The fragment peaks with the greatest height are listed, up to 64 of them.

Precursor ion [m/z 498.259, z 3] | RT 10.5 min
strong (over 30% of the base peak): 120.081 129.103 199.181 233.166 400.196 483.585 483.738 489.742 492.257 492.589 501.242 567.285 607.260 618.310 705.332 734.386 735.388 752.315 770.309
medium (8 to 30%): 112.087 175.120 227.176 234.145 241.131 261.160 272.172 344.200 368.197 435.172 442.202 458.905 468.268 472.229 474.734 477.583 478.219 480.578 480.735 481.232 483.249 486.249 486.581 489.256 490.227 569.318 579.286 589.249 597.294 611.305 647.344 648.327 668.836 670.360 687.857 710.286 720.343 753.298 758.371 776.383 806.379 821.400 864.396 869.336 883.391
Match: TRGGEFGTTTGRPR
Assignment confidence: 0.90
Modifications: none
Elemental formula: C61H101N23O21
Share of listed intensity explained: 30%
Bond coverage: 6 of 13
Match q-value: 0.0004
Observed mass: 1491.755 Da
Order not shown by the fragments: T1-R2, G3-E5, F6-G7, T9-R12
Peak identities: imm. R-NH3 = 112.087, imm. F = 120.081, y(1) = 175.120, b(2)-NH3 = 241.131, y(2) = 272.172, y(6)^2 = 344.200, internal-RGGE = 400.196, y(4)-NH3 = 468.268, precursor-H2O^3 = 492.257, precursor-NH3^3 = 492.589, b(5) = 501.242, y(5)-NH3 = 569.318, b(12)^2 = 611.305, y(12)^2 = 618.310, y(6)-NH3 = 670.360, b(7) = 705.332, b(8) = 806.379

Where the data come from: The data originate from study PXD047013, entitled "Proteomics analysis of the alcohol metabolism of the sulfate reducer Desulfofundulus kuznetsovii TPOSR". Taxonomy: Desulfofundulus sp. TPOSR. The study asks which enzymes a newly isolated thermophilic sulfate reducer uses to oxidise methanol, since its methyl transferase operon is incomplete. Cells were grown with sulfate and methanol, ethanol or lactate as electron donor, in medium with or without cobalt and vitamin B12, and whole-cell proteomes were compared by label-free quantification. Sample details: strain: TPOSR (DSM 110707); genome: GCF_011393055.1; material: cells; treatment: lactate (20 mM) as electron donor; time: mid-exponential phase. Digestion of the proteins employed trypsin. For these measurements the instrument was Orbitrap Exploris 480 and fragmentation was done by HCD.